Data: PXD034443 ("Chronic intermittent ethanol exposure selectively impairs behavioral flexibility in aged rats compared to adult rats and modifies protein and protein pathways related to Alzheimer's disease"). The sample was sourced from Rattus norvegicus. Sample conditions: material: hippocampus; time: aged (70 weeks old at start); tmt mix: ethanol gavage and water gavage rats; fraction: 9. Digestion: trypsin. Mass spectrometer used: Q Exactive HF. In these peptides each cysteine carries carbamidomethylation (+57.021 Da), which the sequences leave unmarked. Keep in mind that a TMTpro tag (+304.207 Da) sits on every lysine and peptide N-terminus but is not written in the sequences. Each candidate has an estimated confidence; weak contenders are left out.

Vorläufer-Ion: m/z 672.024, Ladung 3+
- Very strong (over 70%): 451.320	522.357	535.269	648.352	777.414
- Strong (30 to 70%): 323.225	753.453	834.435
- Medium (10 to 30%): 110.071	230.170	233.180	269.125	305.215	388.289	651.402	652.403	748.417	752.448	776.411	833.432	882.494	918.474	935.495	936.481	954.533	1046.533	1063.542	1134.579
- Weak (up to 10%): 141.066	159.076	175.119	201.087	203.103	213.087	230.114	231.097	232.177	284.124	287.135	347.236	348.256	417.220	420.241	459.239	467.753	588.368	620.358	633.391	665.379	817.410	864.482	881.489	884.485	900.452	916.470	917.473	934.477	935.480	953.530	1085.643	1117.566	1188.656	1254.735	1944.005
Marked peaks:
141.07 → internal GT-H2O
159.08 → internal GT
201.09 → internal AE
203.10 → internal ET-CO
213.09 → internal ET-H2O
230.11 → internal TQ
231.10 → internal ET
269.13 → internal QGT-H2O
287.14 → internal QGT
305.22 → whole tag
420.24 → b1
451.32 → y1
522.36 → y2
535.27 → b2
620.36 → a3
633.39 → y3-H2O
648.35 → b3
651.40 → y3
748.42 → a4
752.45 → y4
776.41 → b4
833.43 → b5
881.49 → y5
916.47 → b6-H2O
917.47 → b6-H2O isotope
934.48 → b6
935.50 → y6-NH3
Peptide matches:
  DDLQGTQAETEAK (99%)
Modified residues: only the fixed ones | Molecular formula: C72[13C]14H142N18[15N]4O32 | Monoisotopic mass: 2013.0512 Da | Matched intensity: 52% | From protein: Sarcolemmal membrane-associated protein (Slmap, P0C219) | Species: Rattus norvegicus | Measured neutral mass: 2013.050 Da | Residues the ladder does not order: Q7-A8